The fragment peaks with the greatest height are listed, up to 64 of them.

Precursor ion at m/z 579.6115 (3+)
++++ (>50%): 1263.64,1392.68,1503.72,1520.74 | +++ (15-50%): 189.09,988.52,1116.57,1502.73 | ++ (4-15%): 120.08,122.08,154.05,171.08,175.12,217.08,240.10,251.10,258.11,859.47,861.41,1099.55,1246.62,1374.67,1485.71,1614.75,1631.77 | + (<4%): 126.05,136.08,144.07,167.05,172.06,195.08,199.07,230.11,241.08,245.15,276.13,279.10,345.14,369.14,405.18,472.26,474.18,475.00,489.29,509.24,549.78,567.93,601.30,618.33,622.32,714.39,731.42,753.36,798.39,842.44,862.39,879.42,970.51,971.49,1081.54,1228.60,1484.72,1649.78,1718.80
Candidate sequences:
1. SEQEFQEQLESARR | firm, 99%
PTMs: none
Theoretical neutral mass: 1735.8125 Da
Bond coverage: 11 of 13
Protein match: Methylcrotonoyl-CoA carboxylase subunit alpha, mitochondrial (MCCC1, Q96RQ3)
Protein positions: 220-233
Organism: Homo sapiens
Stretches of unproven order: S11-R13
Peak assignments: imm(F) 120.08, y1 175.12, a2 189.09, b2-H2O 199.07, b2 217.08, int. EQ-CO 230.11, int. EQ-H2O 240.10, y4++ 245.15, int. EQ 258.11, int. FQ 276.13, b3 345.14, int. QEF 405.18, y4-NH3 472.26, b4 474.18, y4 489.29, y9-H2O++ 549.78, y5-NH3 601.30, y5 618.33, y6-NH3 714.39, y6 731.42, y7-NH3 842.44, y7 859.47, y8-H2O 970.51, y8-NH3 971.49, y8 988.52, y9-NH3 1099.55, y9 1116.57, y10-NH3 1246.62, y10 1263.64, y11-H2O 1374.67, y11 1392.68, y12-H2O 1502.73, y12-NH3 1503.72, y12 1520.74, y13-H2O 1631.77, y13 1649.78

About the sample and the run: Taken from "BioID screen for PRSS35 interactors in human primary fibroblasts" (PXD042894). Sampled organism(s): Homo sapiens. The sample: strain: primary fibroblasts; material: cells; genotype: doxycycline-inducible PRSS35-BirA-HA; treatment: doxycycline + biotin; dose: 20 ng/ml doxycycline, 50 uM biotin; time: 16 h pre-treatment then 24 h with biotin; extract: streptavidin pull-down of biotinylated proteins. The digestion used trypsin. The instrument used was Q Exactive HF.